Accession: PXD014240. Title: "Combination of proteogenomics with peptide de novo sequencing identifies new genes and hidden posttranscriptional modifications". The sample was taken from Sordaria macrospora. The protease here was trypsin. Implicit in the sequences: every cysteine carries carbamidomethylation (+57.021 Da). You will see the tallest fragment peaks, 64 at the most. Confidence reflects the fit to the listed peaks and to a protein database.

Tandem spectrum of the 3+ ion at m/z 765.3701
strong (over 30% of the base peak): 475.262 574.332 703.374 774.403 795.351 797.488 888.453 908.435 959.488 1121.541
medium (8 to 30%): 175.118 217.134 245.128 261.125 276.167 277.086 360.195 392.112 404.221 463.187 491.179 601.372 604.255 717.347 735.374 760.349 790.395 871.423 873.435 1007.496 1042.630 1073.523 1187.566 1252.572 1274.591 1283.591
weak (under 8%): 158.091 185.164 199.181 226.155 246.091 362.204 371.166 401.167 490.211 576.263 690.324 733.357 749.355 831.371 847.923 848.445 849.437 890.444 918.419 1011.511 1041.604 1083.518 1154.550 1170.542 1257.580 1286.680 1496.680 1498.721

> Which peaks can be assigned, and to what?
175.118 [y1]; 276.167 [y2]; 404.221 [y3]; 475.262 [y4]; 574.332 [y5]; 703.374 [y6]; 774.403 [y7]; 888.453 [y8]; 959.488 [y9]; 1073.523 [y10]; 1187.566 [y11]; 1274.591 [y12]; 277.086 [b2]; 392.112 [b3]; 491.179 [b4]; 604.255 [b5]; 717.347 [b6]; 873.435 [b8]; 158.091 [y1-NH3]; 871.423 [y8-NH3]; 1170.542 [y11-NH3]; 1257.580 [y12-NH3]; 463.187 [a4]; 371.166 [int NANA]

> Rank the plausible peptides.
M[Oxidation]EDVLIGVFSNNANAEVAQTR 0.90

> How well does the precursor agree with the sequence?
By calculation the m/z is 765.3742, which means an error of -5.4 ppm.

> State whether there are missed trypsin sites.
None present.